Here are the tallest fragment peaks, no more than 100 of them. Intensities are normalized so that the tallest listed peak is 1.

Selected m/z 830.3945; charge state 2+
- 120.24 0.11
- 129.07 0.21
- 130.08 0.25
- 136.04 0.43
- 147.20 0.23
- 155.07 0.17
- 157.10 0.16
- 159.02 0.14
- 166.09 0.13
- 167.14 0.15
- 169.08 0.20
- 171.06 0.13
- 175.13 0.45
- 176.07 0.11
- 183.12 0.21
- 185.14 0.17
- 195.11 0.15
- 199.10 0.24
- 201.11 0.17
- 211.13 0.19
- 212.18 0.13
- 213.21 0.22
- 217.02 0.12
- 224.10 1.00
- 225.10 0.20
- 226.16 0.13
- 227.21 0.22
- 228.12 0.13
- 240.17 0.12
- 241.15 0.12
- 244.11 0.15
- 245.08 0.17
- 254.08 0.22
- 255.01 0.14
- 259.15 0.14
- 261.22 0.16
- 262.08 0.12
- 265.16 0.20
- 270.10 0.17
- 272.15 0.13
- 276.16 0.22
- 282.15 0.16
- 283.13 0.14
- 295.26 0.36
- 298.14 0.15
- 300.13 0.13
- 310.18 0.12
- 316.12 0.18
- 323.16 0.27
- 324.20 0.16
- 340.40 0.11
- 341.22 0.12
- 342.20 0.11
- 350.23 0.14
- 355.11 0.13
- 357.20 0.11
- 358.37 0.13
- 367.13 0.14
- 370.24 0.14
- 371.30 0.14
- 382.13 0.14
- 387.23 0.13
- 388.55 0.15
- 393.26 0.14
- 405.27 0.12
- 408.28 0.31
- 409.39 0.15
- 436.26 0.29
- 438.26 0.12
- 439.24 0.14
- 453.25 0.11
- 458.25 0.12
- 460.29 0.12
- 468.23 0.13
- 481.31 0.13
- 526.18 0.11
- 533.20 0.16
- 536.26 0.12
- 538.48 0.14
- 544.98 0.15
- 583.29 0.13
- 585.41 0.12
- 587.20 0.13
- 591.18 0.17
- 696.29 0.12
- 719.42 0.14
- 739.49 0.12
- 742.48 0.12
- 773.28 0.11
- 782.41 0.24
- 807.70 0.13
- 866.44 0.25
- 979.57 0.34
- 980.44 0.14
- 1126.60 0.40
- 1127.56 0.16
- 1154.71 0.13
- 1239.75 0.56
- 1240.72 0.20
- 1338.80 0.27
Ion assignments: 175.13 (y1 +R), 276.16 (y2 +T), 405.27 (y3 +E), 591.18 (y5 +GE), 866.44 (y7 +QF), 979.57 (y8 +L), 1126.60 (y9 +F), 1239.75 (y10 +L), 1338.80 (y11 +V), 265.16 (b2 +S[+79.9663]P), 259.15 (y2-17), 387.23 (y3-18), 167.14 (b2-98), 224.10 (b3-98), 323.16 (b4-98), 436.26 (b5-98), 583.29 (b6-98), 393.26 (a4), 120.24 (immonium F), 980.44 (y8 iso1), 1127.56 (y9 iso1), 1240.72 (y10 iso1)
Sequence: S[+79.9663]PGVLFLQFGEETR [99%]
Error: +2.4 ppm
Share of listed intensity explained: 32%
Bond coverage: 10 of 13
Organism: Mus musculus
Observed mass: 1658.774 Da
Order not shown by the fragments: S1-P2, Q8-F9, G10-E11

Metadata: Material from Mus musculus was analysed. The mass spectrometer used for acquisition was Orbitrap Fusion Lumos. Fragment m/z values are accurate only to about 0.5.